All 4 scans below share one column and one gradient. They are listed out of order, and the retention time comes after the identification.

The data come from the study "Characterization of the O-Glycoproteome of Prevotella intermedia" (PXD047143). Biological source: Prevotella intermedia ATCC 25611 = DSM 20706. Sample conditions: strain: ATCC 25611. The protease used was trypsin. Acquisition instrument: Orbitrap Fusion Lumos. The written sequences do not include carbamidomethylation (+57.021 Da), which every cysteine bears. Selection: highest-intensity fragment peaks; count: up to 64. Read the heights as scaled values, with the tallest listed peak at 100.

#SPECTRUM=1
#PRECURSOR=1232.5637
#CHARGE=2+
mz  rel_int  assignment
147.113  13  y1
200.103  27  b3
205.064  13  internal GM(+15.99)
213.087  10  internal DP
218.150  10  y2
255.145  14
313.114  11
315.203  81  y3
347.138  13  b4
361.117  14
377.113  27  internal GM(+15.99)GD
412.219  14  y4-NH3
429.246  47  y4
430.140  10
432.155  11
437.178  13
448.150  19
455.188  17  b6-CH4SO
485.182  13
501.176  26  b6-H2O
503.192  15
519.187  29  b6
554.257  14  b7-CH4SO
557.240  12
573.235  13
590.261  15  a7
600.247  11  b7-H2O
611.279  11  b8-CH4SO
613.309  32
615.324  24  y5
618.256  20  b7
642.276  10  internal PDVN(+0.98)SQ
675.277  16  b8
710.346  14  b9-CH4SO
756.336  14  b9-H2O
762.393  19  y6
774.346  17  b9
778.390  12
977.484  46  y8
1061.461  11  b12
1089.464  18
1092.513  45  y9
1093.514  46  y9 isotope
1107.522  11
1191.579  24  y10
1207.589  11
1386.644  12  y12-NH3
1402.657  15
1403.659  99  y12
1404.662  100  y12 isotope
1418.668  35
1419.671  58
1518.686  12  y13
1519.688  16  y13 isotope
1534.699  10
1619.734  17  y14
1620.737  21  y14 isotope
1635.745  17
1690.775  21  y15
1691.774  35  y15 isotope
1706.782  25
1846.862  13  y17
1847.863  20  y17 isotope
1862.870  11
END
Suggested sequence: AAGM(+15.99)GDVGVATDPDVN(+0.98)SQFWNPAK
Reliability: 98%
Recorded at 44.0 min

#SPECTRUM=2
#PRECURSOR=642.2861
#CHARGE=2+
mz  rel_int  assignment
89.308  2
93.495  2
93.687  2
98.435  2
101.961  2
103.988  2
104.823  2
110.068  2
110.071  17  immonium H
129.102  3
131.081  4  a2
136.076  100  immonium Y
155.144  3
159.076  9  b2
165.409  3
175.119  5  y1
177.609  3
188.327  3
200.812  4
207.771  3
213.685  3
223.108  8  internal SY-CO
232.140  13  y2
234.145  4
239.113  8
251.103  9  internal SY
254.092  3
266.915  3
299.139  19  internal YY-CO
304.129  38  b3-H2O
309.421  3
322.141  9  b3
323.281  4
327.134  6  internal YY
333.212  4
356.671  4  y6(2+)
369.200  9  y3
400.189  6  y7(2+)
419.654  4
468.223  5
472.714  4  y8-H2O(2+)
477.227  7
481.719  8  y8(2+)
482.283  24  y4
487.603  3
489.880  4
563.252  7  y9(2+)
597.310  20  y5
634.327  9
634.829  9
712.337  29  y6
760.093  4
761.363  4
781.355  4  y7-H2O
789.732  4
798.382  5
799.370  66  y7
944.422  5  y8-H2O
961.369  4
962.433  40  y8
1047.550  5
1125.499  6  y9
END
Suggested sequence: ASYYSN(+0.98)DLHGR
Reliability: 99%
Recorded at 22.4 min

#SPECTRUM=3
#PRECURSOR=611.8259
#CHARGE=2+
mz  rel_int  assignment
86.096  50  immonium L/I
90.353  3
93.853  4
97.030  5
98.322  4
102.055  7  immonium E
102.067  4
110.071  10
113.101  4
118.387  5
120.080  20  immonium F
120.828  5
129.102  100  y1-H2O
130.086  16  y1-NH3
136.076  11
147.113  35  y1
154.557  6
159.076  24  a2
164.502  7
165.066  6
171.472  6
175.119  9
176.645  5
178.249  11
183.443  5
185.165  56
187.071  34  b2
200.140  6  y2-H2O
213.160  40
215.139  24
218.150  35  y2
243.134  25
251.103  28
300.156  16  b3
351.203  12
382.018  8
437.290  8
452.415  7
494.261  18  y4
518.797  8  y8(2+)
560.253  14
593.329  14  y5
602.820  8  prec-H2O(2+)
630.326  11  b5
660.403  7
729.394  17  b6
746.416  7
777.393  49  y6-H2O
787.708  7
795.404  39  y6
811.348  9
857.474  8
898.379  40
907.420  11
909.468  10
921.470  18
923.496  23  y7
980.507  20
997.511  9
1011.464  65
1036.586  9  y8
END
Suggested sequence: DALKW(+15.99)VFEAK
Reliability: 90%
Recorded at 35.2 min

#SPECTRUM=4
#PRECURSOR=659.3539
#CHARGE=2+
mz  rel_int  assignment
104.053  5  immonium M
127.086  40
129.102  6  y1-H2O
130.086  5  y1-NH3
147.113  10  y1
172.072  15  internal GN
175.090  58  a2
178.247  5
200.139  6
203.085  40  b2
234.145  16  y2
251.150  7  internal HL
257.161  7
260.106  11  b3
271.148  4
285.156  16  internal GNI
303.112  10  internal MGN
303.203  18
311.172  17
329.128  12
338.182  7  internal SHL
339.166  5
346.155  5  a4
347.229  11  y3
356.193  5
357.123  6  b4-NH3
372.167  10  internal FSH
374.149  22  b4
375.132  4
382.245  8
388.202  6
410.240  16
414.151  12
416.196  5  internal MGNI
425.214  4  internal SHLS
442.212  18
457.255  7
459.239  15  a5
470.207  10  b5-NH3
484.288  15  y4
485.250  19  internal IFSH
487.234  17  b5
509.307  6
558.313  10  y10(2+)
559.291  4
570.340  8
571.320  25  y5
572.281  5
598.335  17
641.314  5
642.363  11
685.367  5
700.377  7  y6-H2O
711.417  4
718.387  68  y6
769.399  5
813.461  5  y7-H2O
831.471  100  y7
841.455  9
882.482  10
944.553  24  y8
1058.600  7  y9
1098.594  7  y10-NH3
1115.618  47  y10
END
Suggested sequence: AMGNIIFSHLSK
Reliability: 99%
Recorded at 35.3 min